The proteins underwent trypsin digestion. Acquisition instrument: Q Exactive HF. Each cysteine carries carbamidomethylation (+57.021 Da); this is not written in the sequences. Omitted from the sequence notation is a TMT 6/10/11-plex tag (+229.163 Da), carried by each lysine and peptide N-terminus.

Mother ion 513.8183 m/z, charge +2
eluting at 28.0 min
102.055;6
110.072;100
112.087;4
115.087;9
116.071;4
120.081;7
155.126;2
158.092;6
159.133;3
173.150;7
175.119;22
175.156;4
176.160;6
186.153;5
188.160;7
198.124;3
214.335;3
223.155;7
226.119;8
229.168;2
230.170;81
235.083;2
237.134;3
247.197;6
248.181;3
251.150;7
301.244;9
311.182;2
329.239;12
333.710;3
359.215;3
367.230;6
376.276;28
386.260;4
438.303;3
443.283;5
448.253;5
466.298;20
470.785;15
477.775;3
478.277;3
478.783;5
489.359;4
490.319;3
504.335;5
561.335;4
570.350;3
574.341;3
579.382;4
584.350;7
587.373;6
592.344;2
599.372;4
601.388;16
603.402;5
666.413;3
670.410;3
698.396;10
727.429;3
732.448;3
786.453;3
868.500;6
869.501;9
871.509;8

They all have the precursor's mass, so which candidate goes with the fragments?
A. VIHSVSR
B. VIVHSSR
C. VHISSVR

C, which is VHISSVR. Matches (b and y ions) = 7 for A, 3 for B and 9 for C.

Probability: 0.99
Peaks accounted for:
110.07 → immonium H
230.17 → tag ion
175.12 → y1+
466.30 → b2+
329.24 → b1+
698.40 → y6+
301.24 → a1+
158.09 → y1-NH3+
448.25 → y4+
561.34 → y5+
112.09 → immonium R-NH3
579.38 → b3+
438.30 → a2+
666.41 → b4+
333.71 → b4++